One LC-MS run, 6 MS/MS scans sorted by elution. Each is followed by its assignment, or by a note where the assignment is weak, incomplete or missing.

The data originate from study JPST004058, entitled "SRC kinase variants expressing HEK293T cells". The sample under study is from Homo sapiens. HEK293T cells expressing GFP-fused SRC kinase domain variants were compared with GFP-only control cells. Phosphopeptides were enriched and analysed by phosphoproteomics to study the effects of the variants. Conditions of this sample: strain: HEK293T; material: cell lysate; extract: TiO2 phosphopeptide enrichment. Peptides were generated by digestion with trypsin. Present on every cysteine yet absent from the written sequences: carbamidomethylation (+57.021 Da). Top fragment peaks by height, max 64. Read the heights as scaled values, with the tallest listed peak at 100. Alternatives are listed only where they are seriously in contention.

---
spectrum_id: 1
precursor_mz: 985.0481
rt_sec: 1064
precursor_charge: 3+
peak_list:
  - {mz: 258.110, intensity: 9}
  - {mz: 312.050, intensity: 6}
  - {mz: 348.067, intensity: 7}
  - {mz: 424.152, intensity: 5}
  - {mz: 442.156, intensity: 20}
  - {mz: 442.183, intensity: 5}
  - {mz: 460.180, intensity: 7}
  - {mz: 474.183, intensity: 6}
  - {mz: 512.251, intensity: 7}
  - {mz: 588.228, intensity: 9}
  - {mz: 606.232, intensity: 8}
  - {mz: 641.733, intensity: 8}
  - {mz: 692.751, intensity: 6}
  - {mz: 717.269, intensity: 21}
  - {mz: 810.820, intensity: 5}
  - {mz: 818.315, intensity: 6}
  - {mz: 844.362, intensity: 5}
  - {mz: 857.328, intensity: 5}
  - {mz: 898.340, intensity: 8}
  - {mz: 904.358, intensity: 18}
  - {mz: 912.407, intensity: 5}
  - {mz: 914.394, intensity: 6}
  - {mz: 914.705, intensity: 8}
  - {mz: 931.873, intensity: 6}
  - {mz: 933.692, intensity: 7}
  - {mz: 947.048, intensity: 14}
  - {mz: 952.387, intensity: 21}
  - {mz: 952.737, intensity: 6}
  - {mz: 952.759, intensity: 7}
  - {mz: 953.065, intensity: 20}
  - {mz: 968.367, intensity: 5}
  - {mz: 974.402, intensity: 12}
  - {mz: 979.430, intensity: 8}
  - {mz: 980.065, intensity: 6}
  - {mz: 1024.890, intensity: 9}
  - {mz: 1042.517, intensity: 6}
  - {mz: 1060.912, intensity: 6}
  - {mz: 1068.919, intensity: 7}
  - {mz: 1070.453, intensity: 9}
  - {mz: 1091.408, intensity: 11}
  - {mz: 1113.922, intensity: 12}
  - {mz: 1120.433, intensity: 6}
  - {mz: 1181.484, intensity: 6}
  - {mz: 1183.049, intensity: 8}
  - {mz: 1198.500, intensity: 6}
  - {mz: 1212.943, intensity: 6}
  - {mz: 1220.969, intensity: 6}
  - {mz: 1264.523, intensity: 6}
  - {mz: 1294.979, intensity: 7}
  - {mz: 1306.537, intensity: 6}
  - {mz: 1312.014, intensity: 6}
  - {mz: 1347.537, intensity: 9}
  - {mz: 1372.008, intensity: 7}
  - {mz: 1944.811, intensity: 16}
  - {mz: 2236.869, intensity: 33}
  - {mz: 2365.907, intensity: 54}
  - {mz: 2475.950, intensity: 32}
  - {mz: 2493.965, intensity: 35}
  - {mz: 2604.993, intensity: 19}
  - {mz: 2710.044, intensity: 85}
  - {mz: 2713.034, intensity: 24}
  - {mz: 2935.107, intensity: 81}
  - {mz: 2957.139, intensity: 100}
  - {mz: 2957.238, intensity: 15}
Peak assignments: 512.25: y4; 641.73: y11²⁺; 931.87: y16²⁺; 1024.89: y18²⁺ +DA; 2236.87: y20 +TS; 2365.91: y21 +E; 2493.97: y22 +Q; 1312.01: y23²⁺ +E; 2710.04: y24 +S; 588.23: b5; 717.27: b6 +E; 818.32: b7 +T; 1091.41: b10 +SDA; 2475.95: y22-H2O; 1198.50: y22-H3PO4²⁺; 2604.99: y23-H2O; 1306.54: y24-H3PO4²⁺; 442.16: b4-H2O; 1212.94: b22-NH3²⁺; 952.39: precursor-H3PO4³⁺; 258.11: int. EQ; 474.18: int. SEQE
Putative IDs:
1. DQSEQETSDADQHVTSNAS(ph)DSESSYR 40%
2. DQSEQETSDADQHVTSNASDS(ph)ESSYR 25%
3. DQSEQETSDADQHVTS(ph)NASDSESSYR 10%

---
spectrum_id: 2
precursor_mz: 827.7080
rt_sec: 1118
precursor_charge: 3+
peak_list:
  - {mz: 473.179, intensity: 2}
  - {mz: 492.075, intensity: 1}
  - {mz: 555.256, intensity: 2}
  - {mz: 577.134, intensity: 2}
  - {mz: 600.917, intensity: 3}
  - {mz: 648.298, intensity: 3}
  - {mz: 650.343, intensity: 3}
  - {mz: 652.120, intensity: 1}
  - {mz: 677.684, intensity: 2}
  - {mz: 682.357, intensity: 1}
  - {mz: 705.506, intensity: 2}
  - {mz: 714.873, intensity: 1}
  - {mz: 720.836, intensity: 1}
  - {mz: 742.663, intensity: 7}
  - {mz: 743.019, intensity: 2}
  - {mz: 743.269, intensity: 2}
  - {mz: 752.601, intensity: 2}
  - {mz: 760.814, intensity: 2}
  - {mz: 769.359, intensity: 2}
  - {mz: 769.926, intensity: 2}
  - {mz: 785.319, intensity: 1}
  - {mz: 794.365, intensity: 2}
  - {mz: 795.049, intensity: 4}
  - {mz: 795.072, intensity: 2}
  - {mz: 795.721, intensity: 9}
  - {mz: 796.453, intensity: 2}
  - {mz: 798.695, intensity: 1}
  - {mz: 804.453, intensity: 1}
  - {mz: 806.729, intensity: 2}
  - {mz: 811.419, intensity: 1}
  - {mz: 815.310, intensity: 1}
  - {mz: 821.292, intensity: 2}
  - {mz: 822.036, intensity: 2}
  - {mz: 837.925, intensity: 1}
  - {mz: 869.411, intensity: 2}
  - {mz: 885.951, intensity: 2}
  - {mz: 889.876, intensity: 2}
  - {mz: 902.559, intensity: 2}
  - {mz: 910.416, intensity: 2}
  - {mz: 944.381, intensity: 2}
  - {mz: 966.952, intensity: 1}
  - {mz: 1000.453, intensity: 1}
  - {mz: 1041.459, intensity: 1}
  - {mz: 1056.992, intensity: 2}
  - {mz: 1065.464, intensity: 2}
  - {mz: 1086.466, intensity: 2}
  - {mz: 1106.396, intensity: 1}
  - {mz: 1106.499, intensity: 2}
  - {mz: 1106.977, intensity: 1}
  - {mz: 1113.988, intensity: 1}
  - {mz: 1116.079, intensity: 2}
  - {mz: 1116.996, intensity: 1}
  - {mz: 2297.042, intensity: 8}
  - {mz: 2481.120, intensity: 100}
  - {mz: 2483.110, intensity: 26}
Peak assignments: 944.38: y8; 1041.46: y9 +P; 1000.45: b9; 720.84: b13²⁺; 769.36: b14²⁺ +P; 966.95: y17-NH3²⁺; 2297.04: y21-NH3; 648.30: b12-NH3²⁺; 795.05: precursor-H3PO4³⁺; 822.04: precursor-NH3³⁺
Putative IDs:
1. S(ph)PAPVQSPRPQSQPPHSSPS(ph)PR 25%
2. S(ph)PAPVQSPRPQSQPPHSS(ph)PSPR 25%
3. S(ph)PAPVQSPRPQSQPPHS(ph)SPSPR 5%

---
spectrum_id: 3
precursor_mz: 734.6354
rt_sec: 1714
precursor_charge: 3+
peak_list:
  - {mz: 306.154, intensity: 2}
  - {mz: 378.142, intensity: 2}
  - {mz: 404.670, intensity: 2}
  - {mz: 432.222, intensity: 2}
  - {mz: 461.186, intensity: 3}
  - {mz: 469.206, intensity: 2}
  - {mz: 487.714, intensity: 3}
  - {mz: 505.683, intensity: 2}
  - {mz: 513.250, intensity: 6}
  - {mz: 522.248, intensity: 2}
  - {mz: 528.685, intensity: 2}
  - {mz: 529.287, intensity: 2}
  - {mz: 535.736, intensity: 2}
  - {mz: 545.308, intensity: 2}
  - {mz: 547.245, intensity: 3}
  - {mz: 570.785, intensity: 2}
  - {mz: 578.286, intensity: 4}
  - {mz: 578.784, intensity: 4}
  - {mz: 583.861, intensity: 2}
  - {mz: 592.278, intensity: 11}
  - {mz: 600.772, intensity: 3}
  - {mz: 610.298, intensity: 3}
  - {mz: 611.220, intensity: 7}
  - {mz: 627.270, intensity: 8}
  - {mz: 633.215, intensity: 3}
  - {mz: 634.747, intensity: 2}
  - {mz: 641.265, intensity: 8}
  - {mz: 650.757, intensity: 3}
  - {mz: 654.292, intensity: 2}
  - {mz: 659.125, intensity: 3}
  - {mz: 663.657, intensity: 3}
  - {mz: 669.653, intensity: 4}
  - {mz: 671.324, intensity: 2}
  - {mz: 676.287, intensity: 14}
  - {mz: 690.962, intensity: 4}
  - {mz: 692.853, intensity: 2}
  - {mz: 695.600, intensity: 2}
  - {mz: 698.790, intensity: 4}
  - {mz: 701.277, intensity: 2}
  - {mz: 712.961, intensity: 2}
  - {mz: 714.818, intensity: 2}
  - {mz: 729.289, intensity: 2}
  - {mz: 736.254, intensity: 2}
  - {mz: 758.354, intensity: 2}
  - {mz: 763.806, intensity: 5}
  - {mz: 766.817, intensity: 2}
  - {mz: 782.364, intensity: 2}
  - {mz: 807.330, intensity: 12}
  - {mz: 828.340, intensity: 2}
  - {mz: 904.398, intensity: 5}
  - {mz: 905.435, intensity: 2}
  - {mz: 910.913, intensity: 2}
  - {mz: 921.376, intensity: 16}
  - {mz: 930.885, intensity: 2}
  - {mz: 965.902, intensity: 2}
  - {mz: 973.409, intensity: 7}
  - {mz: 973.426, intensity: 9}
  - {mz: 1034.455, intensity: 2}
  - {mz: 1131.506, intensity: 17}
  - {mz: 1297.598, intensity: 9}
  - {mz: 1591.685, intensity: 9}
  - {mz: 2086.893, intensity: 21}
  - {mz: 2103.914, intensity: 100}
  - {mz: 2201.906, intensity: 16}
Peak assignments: 432.22: y3 +QER; 547.25: y4 +D; 676.29: y5 +E; 807.33: y6 +M; 921.38: y7 +N; 461.19: y7²⁺; 1034.46: y8 +I; 1131.51: y9 +P; 1591.69: y13; 611.22: b5; 904.40: b8 +PPV; 641.27: b11²⁺ +S(ph)PI; 763.81: b13²⁺ +NM; 828.34: b14²⁺ +E; 600.77: y10-H3PO4²⁺; 930.89: y16-H3PO4²⁺; 513.25: b5-H3PO4; 610.30: b6-H3PO4; 973.41: b9-H3PO4; 535.74: b10-H3PO4²⁺; 592.28: b11-H3PO4²⁺; 1297.60: b12-H3PO4; 714.82: b13-H3PO4²⁺; 378.14: int. S(ph)PI
Putative IDs:
1. SRDAT(ph)PPVS(ph)PINMEDQER 50%
2. S(ph)RDATPPVS(ph)PINMEDQER 45%
Organism: Homo sapiens

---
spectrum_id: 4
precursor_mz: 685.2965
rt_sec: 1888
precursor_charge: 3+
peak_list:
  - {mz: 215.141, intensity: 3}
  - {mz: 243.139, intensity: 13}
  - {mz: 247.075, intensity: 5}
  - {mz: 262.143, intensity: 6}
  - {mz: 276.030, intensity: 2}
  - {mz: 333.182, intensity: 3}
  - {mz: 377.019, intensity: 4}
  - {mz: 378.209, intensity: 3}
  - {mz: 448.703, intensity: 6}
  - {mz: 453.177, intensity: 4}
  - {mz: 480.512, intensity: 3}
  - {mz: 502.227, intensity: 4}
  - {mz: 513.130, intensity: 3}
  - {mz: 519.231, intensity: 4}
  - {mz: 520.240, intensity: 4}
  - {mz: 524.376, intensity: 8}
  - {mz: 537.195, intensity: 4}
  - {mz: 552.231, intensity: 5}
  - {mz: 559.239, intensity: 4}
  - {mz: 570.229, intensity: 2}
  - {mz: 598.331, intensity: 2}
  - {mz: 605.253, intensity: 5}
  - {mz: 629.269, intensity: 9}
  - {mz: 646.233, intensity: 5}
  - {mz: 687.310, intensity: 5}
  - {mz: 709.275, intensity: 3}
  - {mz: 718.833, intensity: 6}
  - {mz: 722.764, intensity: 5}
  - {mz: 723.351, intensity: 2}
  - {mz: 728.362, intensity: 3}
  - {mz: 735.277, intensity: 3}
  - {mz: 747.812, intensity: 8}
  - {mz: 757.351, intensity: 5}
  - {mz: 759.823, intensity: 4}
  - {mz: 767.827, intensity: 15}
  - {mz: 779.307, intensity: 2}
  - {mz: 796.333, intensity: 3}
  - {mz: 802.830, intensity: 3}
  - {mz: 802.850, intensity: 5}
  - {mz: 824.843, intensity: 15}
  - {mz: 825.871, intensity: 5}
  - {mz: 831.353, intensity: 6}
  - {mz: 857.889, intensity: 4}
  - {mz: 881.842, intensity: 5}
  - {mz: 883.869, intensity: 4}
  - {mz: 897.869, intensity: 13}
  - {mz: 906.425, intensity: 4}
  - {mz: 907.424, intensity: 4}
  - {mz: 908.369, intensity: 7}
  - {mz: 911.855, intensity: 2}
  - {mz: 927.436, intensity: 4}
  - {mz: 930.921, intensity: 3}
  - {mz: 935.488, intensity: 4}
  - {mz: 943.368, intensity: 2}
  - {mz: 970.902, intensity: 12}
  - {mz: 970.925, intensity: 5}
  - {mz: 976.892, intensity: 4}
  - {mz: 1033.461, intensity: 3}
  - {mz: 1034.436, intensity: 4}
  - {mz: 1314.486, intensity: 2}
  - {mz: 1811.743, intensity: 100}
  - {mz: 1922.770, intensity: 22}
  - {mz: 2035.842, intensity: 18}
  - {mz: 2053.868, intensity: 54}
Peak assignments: 262.14: y2 +DK; 333.18: y3 +A; 1033.46: y8; 629.27: y10²⁺ +SH; 767.83: y12²⁺ +YN; 824.84: y13²⁺ +N; 1811.74: y14 +Y; 970.90: y15²⁺ +E; 520.24: b4; 897.87: y14-NH3²⁺; 1922.77: y15-H2O; 502.23: b4-H2O; 559.24: b9-H2O²⁺; 215.14: a2; 378.21: a3; 2053.87: precursor
Putative IDs:
1. LEYNYNSHNVY(ph)IMADK 85%
2. LEYNYNS(ph)HNVYIMADK 10%
Share of listed intensity explained: 55% | Organism: Aequorea victoria | Order not fixed by the main ion series: Y5-N6, S7-H8, N9-M13, D15-K16

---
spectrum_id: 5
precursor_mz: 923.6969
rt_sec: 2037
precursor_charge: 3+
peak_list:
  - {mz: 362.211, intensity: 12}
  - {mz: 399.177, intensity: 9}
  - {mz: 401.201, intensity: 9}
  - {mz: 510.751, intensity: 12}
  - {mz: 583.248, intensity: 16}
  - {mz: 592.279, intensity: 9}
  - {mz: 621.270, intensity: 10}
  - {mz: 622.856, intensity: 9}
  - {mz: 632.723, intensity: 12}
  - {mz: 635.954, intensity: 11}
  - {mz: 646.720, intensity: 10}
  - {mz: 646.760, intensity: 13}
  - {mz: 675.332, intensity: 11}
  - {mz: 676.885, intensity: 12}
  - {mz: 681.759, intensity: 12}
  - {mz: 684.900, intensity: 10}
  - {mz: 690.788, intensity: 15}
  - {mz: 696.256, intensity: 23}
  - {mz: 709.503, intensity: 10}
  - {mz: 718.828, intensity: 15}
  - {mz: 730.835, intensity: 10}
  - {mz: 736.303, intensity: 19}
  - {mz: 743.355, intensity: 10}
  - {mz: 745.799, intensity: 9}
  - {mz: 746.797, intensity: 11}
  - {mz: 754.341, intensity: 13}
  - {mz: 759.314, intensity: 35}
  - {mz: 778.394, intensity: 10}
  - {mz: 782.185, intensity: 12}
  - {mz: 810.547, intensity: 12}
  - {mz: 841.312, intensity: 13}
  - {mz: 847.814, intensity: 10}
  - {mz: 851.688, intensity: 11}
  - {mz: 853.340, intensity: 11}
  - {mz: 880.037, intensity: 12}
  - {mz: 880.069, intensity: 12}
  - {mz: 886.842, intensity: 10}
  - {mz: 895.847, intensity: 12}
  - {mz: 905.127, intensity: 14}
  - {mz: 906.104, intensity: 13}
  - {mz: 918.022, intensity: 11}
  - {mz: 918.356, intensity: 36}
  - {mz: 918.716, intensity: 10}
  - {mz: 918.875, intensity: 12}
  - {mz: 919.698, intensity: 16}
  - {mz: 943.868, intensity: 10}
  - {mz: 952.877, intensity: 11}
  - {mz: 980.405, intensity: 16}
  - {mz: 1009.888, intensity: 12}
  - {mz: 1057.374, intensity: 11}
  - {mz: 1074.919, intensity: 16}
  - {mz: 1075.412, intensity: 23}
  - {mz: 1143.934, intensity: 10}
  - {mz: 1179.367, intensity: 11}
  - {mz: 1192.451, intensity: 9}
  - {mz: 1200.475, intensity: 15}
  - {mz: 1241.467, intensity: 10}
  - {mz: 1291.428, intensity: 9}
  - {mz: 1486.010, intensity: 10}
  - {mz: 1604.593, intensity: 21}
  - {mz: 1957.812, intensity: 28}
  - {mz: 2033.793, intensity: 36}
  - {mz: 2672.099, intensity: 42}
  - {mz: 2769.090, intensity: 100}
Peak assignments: 621.27: y5; 736.30: y6 +D; 583.25: y10²⁺; 1291.43: b11; 1604.59: b14 +VVD; 895.85: b16²⁺ +VS; 952.88: b17²⁺ +N; 2033.79: b18 +E; 1074.92: b19²⁺ +D; 730.84: y13-H2O²⁺; 886.84: b16-H2O²⁺; 943.87: b17-H2O²⁺; 1200.48: b22-H3PO4²⁺; 918.02: precursor-NH3³⁺; 2769.09: precursor; 401.20: int. VDVS; 1075.41: b19²⁺ 13C
Putative IDs:
1. Y(ph)DSDGDKSDDLVVDVSNEDPAT(ph)PR 65%
2. YDS(ph)DGDKSDDLVVDVSNEDPAT(ph)PR 10%
3. YDSDGDKS(ph)DDLVVDVSNEDPAT(ph)PR 10%
Organism: Homo sapiens

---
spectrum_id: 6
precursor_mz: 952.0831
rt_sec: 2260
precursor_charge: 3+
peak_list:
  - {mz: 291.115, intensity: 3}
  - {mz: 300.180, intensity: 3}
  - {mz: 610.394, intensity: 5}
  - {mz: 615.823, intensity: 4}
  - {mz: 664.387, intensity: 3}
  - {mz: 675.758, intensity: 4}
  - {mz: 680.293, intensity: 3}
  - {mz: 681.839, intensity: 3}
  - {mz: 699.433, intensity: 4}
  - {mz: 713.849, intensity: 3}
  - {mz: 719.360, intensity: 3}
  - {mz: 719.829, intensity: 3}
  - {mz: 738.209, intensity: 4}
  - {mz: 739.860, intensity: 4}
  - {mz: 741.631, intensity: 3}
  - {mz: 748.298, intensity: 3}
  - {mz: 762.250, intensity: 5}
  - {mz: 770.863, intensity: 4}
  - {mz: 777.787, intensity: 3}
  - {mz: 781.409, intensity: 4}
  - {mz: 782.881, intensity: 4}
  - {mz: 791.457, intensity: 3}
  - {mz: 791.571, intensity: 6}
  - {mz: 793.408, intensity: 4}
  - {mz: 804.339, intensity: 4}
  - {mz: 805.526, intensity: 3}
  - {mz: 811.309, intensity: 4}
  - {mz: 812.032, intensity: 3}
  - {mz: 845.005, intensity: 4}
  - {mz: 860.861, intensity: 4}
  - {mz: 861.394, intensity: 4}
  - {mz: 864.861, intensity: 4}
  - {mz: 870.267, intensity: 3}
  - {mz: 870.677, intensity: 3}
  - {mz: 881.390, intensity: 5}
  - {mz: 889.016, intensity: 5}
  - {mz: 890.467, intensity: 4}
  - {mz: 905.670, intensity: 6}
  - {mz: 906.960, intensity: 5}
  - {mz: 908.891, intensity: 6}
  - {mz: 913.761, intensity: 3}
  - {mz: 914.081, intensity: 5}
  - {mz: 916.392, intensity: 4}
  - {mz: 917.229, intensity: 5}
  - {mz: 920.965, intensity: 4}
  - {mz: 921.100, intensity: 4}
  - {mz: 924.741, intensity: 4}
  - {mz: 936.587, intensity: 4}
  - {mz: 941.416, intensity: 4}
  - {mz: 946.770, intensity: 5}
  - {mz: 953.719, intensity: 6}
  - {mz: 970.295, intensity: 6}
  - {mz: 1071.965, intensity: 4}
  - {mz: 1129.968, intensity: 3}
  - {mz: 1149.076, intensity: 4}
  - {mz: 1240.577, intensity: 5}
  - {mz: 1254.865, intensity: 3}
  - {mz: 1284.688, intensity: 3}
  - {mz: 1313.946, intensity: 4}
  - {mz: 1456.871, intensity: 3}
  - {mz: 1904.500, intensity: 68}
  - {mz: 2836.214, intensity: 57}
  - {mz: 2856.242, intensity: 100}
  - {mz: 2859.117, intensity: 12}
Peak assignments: 664.39: y6; 793.41: y7 +E; 890.47: y8 +P
Putative IDs:
1. EKPELS(ph)EPSHLNGPSS(ph)DPEAAFLSR 20%
2. EKPELSEPSHLNGPS(ph)S(ph)DPEAAFLSR 15%
3. EKPELSEPS(ph)HLNGPSS(ph)DPEAAFLSR 10%
4. EKPELS(ph)EPSHLNGPS(ph)SDPEAAFLSR 5%